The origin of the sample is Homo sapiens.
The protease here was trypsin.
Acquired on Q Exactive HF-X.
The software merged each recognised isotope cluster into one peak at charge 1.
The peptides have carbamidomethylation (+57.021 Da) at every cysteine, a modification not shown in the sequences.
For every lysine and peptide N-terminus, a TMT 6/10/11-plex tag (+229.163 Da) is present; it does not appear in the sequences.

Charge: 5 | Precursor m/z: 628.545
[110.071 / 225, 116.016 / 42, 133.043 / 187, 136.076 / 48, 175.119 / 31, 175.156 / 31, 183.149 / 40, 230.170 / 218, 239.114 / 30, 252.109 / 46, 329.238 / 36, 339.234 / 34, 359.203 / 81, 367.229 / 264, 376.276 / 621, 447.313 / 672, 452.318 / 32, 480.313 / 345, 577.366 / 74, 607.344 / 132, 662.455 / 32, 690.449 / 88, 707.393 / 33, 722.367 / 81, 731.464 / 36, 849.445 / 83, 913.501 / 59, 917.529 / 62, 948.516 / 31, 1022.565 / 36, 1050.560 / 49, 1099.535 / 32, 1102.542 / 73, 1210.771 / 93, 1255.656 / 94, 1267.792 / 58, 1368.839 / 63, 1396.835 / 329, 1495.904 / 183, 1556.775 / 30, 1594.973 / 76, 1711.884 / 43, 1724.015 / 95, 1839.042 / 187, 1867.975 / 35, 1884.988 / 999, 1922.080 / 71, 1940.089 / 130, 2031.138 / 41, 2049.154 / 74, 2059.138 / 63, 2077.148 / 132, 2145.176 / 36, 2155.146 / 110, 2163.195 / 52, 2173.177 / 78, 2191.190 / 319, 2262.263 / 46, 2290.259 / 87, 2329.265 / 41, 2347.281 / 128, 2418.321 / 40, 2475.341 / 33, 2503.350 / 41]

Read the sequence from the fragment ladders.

Precursor m/z = 628.545, charge = 5+, neutral mass = 3137.689 Da.

From a start of water plus a proton (19.018), the y ions read from the C-terminal end:
y1 376.276: +357.258 = K(+229.16)
y2 447.313: +71.037 = A
y3 607.344: +160.031 = C(+57.02)
y 849.445: +242.101 = a gap that could be N + Q
y 948.516: +99.071 = V
Delta mass, final y ion to intact peptide (MH+): 2190.18 = an unresolved gap

b ladder, starting at 1.007 for a proton, read from the N-terminus:
b1 367.229: +366.222 = H with the terminal +229.16
b2 480.313: +113.084 = L/I
b3 577.366: +97.053 = P
b4 690.449: +113.083 = L/I
b6 1210.771: +520.322 = a gap that could be K(+229.16) + Y
b7 1267.792: +57.021 = G
b8 1396.835: +129.043 = E
b9 1495.904: +99.069 = V
b10 1594.973: +99.069 = V
b11 1724.015: +129.042 = E
b12 1839.042: +115.027 = tentatively D
b13 1940.089: +101.047 = T
b14 2077.148: +137.059 = H
b15 2191.190: +114.042 = N
b16 2290.259: +99.069 = V
b17 2347.281: +57.022 = G
b18 2418.321: +71.040 = A
b19 2475.341: +57.020 = G

The complement of y 607.344 lies 57.02 from b 2475.341: G

Sequence with mass gaps: HLPL(520.322 Da)GEVVE(115.027 Da)THNVGAGGCAK. L is written for L/I.

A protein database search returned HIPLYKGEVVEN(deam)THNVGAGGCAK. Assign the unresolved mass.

520.322 = YK(tmt) (calculated 520.321)
115.027 = N(deam) (calculated 115.027)
The peptide's calculated mass is 3137.690 Da.

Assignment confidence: 95%
Matched peaks: 110.071: H immonium, 133.043: C(cam) immonium, 136.076: Y immonium, 230.170: whole tag, 239.114: int TH, 252.109: int HN, 339.234: a(1), 367.229: b(1), 376.276: y(1), 447.313: y(2), 452.318: a(2), 480.313: b(2), 577.366: b(3), 607.344: y(3), 662.455: a(4), 690.449: b(4), 707.393: int YKGE, 731.464: int PLYK, 849.445: y(7), 917.529: int PLYKGE, 948.516: y(8), 1210.771: b(6), 1267.792: b(7), 1368.839: a(8), 1396.835: b(8), 1495.904: b(9), 1594.973: b(10), 1724.015: b(11), 1839.042: b(12), 1922.080: b(13)-18, 1940.089: b(13), 2049.154: a(14), 2059.138: b(14)-18, 2077.148: b(14), 2163.195: a(15), 2173.177: b(15)-18, 2191.190: b(15), 2262.263: a(16), 2290.259: b(16), 2329.265: b(17)-18, 2347.281: b(17), 2418.321: b(18), 2475.341: b(19)